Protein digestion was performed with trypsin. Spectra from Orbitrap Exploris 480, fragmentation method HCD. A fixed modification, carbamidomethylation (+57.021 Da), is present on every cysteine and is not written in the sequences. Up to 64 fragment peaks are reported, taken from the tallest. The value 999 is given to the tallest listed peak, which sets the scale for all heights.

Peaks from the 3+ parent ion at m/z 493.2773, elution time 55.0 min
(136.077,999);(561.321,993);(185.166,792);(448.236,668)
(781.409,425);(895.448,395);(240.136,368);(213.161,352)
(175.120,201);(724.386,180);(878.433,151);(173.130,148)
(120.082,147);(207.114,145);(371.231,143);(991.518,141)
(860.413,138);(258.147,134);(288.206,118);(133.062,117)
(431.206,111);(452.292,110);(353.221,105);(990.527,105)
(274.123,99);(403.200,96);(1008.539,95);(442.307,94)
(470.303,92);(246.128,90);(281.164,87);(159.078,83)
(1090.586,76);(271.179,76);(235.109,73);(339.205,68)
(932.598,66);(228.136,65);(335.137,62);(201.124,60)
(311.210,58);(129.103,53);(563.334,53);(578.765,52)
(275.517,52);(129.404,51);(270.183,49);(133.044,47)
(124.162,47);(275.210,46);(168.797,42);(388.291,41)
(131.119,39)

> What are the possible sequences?
LVGTVLNGYLCLR
Conf.: firm

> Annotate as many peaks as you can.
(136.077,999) Imm-Y;(561.321,993) y4;(185.166,792) a2;(448.236,668) y3
(781.409,425) y6;(895.448,395) y7;(240.136,368) int VGT-H2O;(213.161,352) b2
(175.120,201) y1;(724.386,180) y5;(878.433,151) y7-NH3;(173.130,148) int TV-CO
(120.082,147) n/a;(207.114,145) n/a;(371.231,143) b4;(991.518,141) y8-NH3
(860.413,138) n/a;(258.147,134) int VGT;(288.206,118) y2;(133.062,117) n/a
(431.206,111) y3-NH3;(452.292,110) b5-H2O;(353.221,105) b4-H2O;(990.527,105) n/a
(274.123,99) int LC;(403.200,96) n/a;(1008.539,95) y8;(442.307,94) a5
(470.303,92) b5;(246.128,90) int LC-CO;(281.164,87) y4^2+;(159.078,83) int GT
(1090.586,76) y9-NH3;(271.179,76) y2-NH3;(235.109,73) n/a;(339.205,68) n/a
(932.598,66) n/a;(228.136,65) int LN;(335.137,62) int NGY;(201.124,60) int TV
(311.210,58) n/a;(129.103,53) n/a;(563.334,53) n/a;(578.765,52) n/a
(275.517,52) n/a;(129.404,51) n/a;(270.183,49) b3;(133.044,47) Imm-C(cam)
(124.162,47) n/a;(275.210,46) n/a;(168.797,42) n/a;(388.291,41) n/a
(131.119,39) n/a

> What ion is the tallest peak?
The ion at m/z 136.077 is Imm-Y, corresponding to the immonium ion of tyrosine.